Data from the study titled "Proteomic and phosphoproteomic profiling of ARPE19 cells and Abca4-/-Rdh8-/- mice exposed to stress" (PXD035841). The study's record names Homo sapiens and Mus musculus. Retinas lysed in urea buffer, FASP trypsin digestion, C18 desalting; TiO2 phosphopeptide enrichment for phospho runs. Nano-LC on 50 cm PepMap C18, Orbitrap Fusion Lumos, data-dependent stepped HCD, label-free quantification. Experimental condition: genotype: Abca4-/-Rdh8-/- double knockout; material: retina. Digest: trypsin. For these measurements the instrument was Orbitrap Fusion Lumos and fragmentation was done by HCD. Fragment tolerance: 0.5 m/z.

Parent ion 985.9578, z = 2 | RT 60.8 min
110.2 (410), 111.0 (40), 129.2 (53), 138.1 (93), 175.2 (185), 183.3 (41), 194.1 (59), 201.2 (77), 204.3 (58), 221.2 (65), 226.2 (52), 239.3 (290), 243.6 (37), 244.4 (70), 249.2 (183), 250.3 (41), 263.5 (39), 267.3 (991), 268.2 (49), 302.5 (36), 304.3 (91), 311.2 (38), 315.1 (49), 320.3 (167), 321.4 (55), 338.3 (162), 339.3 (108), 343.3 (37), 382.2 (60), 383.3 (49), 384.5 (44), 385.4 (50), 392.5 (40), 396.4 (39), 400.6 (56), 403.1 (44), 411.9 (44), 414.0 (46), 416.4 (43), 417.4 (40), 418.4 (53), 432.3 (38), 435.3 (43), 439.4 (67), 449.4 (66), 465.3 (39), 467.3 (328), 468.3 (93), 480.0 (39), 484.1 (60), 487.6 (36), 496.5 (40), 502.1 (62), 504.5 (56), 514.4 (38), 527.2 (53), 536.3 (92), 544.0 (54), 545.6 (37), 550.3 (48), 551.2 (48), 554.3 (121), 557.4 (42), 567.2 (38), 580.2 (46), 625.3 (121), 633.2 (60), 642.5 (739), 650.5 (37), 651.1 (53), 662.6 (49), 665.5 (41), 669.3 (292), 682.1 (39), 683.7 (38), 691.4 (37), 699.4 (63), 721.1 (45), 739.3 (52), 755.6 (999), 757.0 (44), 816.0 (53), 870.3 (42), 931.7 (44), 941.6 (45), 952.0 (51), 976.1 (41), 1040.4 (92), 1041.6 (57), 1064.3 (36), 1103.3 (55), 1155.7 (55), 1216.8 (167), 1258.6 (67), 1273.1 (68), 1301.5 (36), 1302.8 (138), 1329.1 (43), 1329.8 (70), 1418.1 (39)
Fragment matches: [(175.2, "y1"), (304.3, "y2"), (545.6, "y4"), (642.5, "y5"), (755.6, "y6"), (941.6, "y8"), (1155.7, "y10"), (1302.8, "y11"), (267.3, "b2"), (338.3, "b3"), (467.3, "b4"), (554.3, "b5"), (669.3, "b6"), (1216.8, "b11"), (1329.8, "b12"), (249.2, "b2-H2O"), (320.3, "b3-H2O"), (449.4, "b4-H2O"), (536.3, "b5-H2O"), (239.3, "a2"), (439.4, "a4"), (468.3, "b4 13C")]
Candidate sequences:
* HEAESDFDVADLPQLER (99%)
Elemental formula: C84H127N23O32
Intensity explained: 56%
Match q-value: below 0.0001
Precursor neutral mass: 1969.901 Da